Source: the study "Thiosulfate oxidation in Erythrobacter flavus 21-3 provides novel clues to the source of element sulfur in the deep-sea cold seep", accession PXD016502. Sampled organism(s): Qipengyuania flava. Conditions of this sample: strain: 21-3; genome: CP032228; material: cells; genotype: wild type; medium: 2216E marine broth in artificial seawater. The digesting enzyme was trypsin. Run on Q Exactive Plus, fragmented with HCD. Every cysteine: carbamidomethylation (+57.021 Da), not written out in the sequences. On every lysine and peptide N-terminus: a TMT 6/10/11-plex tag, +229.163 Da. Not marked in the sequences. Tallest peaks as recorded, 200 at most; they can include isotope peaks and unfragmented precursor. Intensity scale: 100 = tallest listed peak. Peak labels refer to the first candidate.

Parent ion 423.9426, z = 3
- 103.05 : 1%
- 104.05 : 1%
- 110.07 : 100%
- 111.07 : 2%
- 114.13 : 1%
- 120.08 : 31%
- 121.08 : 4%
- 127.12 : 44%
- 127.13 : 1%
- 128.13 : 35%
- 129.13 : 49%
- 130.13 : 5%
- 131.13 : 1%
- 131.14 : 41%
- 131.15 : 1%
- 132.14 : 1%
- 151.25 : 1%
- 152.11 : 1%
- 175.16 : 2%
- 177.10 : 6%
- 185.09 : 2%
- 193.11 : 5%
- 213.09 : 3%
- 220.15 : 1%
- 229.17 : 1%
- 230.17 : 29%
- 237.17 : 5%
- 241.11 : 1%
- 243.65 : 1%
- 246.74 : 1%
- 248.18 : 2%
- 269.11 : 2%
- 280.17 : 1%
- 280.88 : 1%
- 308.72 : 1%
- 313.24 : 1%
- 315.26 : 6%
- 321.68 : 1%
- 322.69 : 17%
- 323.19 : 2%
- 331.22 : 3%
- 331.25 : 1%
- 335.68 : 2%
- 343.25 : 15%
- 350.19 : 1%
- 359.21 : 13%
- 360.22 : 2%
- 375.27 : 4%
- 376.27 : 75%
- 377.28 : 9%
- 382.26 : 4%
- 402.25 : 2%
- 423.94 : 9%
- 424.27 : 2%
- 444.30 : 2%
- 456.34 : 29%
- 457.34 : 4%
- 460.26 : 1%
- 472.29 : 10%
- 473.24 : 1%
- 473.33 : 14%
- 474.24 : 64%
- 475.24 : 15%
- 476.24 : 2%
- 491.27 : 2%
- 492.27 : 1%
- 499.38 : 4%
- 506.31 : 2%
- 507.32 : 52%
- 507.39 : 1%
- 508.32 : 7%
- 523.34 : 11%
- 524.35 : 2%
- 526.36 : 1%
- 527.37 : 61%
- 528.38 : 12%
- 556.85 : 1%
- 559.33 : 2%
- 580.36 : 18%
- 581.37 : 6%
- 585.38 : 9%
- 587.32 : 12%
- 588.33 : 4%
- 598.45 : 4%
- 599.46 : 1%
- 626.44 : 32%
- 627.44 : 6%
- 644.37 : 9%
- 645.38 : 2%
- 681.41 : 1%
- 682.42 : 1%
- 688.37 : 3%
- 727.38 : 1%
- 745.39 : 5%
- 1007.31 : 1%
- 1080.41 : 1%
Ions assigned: 376.27 y1 +K | 507.32 y2 +M | 644.37 y3 +H | 322.69 y3^2+ | 343.25 b1 +I | 456.34 b2 +L | 527.37 b3 +A | 626.44 b4 +V | 382.26 b5^2+ +H | 315.26 a1 | 499.38 a3 | 598.45 a4 | 423.94 precursor^3+ | 241.11 HM-CO internal | 269.11 HM internal | 104.05 imm M | 110.07 imm H | 230.17 tag ion | 127.12 reporter | 127.13 reporter | 128.13 reporter | 129.13 reporter | 130.13 reporter | 131.14 reporter | 131.15 reporter | 111.07 imm H 13C | 132.14 reporter 13C | 323.19 y3^2+ 13C | 377.28 y1 13C | 424.27 precursor^3+ 13C | 457.34 b2 13C | 508.32 y2 13C | 528.38 b3 13C | 627.44 b4 13C | 645.38 y3 13C
Sequences that fit:
- ILAVHMK: 0.99
Mods: only the fixed ones
Precursor mass error: +1.2 ppm
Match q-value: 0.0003
Protein match: ATP-dependent zinc metalloprotease FtsH (ftsH, A0A3T1CFV6)
Position in protein: 349-355
Observed mass: 1268.806 Da
Stretches of unproven order: none
Apparently also in the isolation window: EDITGFK/3 at m/z 423.25, with 474.24 b2 | 523.34 y2 | 580.36 y3 | 587.32 b3 | 688.37 b4 | 745.39 b5